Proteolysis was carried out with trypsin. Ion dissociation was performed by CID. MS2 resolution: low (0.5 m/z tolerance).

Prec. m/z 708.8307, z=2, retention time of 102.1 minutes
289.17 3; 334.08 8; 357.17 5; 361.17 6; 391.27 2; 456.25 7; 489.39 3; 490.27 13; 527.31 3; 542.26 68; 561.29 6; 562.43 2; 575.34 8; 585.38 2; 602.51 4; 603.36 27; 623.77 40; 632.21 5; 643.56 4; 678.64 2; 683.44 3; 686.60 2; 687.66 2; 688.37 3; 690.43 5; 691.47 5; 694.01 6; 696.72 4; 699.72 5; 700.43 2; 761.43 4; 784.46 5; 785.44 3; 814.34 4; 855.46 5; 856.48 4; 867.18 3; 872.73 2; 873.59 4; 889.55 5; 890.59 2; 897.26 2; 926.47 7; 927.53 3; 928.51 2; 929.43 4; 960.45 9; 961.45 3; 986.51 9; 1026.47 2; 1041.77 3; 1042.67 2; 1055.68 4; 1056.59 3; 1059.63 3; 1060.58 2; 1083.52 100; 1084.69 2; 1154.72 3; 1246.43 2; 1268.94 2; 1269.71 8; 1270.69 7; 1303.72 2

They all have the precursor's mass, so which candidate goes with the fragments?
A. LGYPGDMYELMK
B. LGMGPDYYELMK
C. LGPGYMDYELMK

LGYPGDMYELMK, listed as A.

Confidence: near certain
Fragment ions: 391.27: y3, 542.26: y9²⁺, 575.34: a6, 585.38: b6-H2O, 603.36: b6, 623.77: y10²⁺, 683.44: y5, 929.43: y7, 986.51: y8, 1026.47: b9, 1083.52: y9, 1084.69: y9 iso1